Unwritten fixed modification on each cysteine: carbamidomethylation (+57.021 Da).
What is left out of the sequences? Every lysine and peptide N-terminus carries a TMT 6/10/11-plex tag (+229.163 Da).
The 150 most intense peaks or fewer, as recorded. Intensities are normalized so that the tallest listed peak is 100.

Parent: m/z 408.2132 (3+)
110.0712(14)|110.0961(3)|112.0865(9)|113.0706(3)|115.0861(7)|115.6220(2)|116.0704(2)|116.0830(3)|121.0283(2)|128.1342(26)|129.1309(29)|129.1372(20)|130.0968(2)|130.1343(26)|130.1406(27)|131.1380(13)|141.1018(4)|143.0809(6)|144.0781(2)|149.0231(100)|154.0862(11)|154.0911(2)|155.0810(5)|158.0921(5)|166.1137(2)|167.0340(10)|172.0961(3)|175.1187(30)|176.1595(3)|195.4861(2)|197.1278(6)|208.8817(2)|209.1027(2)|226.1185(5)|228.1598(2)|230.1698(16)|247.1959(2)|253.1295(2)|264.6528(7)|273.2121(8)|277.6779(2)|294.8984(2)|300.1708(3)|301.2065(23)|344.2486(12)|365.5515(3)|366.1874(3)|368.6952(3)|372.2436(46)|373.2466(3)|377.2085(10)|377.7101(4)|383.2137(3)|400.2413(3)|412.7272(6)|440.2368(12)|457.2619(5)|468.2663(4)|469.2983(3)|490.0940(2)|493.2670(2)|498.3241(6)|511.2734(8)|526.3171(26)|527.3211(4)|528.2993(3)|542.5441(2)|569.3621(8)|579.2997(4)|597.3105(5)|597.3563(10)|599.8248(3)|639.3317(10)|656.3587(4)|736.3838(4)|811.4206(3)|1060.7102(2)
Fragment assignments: y1 +R at 175.1187, y2 2+ +R at 166.1137, b1 +A at 301.2065, b2 +A at 372.2436, b3 +P at 469.2983, b4 +G at 526.3171, b5 +A at 597.3563, y1-NH3 at 158.0921, y3-H3PO4 at 400.2413, y4-H3PO4 at 457.2619, y5-H3PO4 at 528.2993, y5-H3PO4 2+ at 264.6528, y6-H3PO4 2+ at 300.1708, y7-H3PO4 at 656.3587, y8-H3PO4 2+ at 377.2085, y9-H3PO4 2+ at 412.7272, a1 at 273.2121, a2 at 344.2486, a4 at 498.3241, a5 at 569.3621, int. APG at 226.1185, immonium R-NH3 at 112.0865, whole tag at 230.1698, reporter at 128.1342, reporter at 129.1309, reporter at 129.1372, reporter at 130.1343, reporter at 130.1406, reporter at 131.1380, b2 13C at 373.2466, y8-H3PO4 2+ 13C at 377.7101, b4 13C at 527.3211
Ranking:
  AAPGAAGS[Phospho]RR	0.99
PTMs: phosphorylation on S8
Elemental formula: C44[13C]4H85N17[15N]O17P
Calculated mass: 1221.6182 Da
Precursor mass error: -0.4 ppm
Intensity explained: 59%
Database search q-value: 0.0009
Order taken from the database: A6-S8

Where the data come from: Organism(s): Homo sapiens. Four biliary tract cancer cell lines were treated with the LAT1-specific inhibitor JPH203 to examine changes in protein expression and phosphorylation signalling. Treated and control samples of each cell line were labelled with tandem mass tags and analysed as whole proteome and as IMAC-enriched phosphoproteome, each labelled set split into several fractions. Sample conditions: strain: KKU-100; material: biliary tract cancer cells; extract: IMAC phosphopeptide enrichment. The digesting enzyme was trypsin. Data were collected on Q Exactive.